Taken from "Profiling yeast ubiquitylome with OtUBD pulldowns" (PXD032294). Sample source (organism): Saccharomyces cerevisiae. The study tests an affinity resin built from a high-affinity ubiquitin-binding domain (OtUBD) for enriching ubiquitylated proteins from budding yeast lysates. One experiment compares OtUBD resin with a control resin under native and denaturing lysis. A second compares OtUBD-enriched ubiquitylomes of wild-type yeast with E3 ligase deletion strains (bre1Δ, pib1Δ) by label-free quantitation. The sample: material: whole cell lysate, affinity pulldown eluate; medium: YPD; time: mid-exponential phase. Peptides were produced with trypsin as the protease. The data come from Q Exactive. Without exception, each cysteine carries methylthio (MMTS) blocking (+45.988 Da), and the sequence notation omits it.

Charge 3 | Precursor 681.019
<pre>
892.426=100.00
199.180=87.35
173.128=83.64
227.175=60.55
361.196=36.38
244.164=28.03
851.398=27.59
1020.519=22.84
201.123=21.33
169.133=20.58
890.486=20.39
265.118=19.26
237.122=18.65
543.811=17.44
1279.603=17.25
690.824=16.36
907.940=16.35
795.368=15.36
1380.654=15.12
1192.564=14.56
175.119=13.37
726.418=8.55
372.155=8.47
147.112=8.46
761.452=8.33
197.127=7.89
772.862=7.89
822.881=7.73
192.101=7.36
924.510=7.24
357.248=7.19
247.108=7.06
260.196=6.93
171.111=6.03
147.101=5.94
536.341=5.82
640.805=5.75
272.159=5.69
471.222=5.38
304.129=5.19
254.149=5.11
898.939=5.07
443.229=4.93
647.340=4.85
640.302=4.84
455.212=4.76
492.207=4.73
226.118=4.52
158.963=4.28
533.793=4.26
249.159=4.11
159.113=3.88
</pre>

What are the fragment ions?
- 175.119: y1 +R
- 361.196: y2 +W
- 795.368: y6
- 892.426: y7 +P
- 1020.519: y8 +K
- 1192.564: y10 +GD
- 1279.603: y11 +S
- 640.302: y11++
- 1380.654: y12 +T
- 690.824: y12++
- 822.881: y14++ +TY
- 851.398: y15++ +G
- 907.940: y16++ +I
- 227.175: b2 +LL
- 898.939: y16-H2O++
- 199.180: a2
- 171.111: internal IG
- 237.122: internal TY-CO
- 247.108: internal TY-H2O
- 254.149: internal IGT-H2O
- 265.118: internal TY
- 272.159: internal IGT
- 640.805: y11++ isotope

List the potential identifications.
1. LLIGTYTSGDKPGTFEWR [99%]

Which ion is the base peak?
That's y7 at m/z 892.426, in other words the last 7 residues (PGTFEWR), charge 1+.